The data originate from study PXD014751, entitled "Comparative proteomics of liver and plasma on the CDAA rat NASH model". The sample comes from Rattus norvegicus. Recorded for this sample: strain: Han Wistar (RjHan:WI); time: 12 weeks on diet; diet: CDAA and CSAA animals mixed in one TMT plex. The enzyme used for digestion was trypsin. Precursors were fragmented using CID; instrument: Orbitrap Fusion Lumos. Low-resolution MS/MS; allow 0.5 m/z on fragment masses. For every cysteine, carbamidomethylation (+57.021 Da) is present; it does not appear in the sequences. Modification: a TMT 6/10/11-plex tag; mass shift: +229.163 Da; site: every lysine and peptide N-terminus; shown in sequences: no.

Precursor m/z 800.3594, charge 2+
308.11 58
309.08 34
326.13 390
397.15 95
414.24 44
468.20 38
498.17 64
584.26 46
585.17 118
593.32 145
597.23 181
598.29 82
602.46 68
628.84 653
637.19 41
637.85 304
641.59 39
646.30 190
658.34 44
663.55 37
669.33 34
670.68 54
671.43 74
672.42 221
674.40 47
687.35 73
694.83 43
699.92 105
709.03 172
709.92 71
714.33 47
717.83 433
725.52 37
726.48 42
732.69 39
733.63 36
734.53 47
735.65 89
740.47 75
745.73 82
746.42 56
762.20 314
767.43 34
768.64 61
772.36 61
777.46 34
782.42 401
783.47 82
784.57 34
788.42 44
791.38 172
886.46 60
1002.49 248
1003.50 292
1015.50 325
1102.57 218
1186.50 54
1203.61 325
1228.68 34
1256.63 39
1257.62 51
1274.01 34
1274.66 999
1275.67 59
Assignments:
m/z 326.13: y2 +CF
m/z 397.15: y3 +A
m/z 498.17: y4 +T
m/z 585.17: y5 +S
m/z 714.33: y6 +E
m/z 414.24: b2 +AI
m/z 658.34: b4 +DE
m/z 772.36: b5 +N
m/z 886.46: b6 +N
m/z 1015.50: b7 +E
m/z 1102.57: b8 +S
m/z 1203.61: b9 +T
m/z 1274.66: b10 +A
m/z 308.11: y2-H2O
m/z 1256.63: b10-H2O
m/z 1257.62: b10-NH3
m/z 791.38: precursor-H2O++
m/z 1275.67: b10 isotope
Best candidate: AIDENNESTACF (prob. 99%)
Calculated mass: 1598.7085 Da; Bonds covered: 8 of 11; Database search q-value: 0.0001; Cleavage: one end was not made by the enzyme